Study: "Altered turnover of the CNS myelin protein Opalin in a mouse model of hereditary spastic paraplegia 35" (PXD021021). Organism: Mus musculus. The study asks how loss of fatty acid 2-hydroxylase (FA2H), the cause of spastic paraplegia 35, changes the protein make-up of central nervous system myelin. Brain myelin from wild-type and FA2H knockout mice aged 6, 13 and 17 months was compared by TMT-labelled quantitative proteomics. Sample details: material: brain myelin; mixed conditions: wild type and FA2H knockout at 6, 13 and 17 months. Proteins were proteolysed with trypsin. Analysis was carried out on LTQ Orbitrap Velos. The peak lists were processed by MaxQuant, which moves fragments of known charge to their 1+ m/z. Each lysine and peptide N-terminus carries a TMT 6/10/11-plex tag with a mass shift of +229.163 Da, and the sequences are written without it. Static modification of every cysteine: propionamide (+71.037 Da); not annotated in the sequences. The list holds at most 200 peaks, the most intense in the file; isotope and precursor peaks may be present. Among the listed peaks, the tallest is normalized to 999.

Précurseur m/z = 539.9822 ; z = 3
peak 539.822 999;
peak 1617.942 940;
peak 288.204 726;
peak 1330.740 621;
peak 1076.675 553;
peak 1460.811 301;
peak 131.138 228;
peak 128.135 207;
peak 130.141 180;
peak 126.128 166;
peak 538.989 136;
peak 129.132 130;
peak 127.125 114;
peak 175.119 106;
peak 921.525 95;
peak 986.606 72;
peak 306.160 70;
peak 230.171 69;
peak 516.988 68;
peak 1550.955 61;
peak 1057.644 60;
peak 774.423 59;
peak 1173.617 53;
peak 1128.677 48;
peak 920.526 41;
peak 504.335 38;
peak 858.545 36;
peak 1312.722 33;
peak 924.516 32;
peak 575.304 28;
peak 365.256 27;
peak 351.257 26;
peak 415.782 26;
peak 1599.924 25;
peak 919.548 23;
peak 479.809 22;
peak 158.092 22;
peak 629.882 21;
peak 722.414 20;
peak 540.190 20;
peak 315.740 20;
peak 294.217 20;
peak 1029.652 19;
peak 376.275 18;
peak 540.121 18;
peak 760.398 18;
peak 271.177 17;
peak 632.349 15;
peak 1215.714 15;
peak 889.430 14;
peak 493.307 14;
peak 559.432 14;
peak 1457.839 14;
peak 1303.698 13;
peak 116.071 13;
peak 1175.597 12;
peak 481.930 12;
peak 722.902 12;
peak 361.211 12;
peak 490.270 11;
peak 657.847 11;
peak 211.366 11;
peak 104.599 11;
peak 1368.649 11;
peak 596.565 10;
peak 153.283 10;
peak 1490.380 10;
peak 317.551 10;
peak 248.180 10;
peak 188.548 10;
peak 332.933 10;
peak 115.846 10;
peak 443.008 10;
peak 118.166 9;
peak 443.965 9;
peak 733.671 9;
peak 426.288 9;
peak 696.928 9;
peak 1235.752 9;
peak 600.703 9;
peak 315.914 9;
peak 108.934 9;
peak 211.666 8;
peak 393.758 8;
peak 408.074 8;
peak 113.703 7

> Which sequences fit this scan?
KAAEQAASDLR (confidence 99%)

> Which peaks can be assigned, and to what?
1617.94 -> precursor; 288.20 -> y2; 1330.74 -> b9; 131.14 -> reporter ion; 128.14 -> reporter ion; 130.14 -> reporter ion; 126.13 -> reporter ion; 129.13 -> reporter ion; 127.13 -> reporter ion; 175.12 -> y1; 986.61 -> b5; 230.17 -> whole tag; 1057.64 -> b6; 1128.68 -> b7; 858.55 -> b4; 1312.72 -> b9-H2O; 365.26 -> b3^2; 158.09 -> y1-NH3; 722.41 -> b10^2; 294.22 -> b1^2; 1029.65 -> a6; 760.40 -> y7; 271.18 -> y2-NH3; 1215.71 -> b8; 889.43 -> y8; 559.43 -> a1; 490.27 -> y4

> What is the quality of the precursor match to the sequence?
Computed m/z 539.9823, giving -0.2 ppm error.

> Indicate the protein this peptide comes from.
Myosin-14 (Myh14, Q6URW6), residues 1556 to 1566.

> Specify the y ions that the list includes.
y1, y2, y4, y7 and y8.

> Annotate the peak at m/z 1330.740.
For m/z 1330.740, the assignment is b9: the first 9 residues (KAAEQAASD), charge 1+.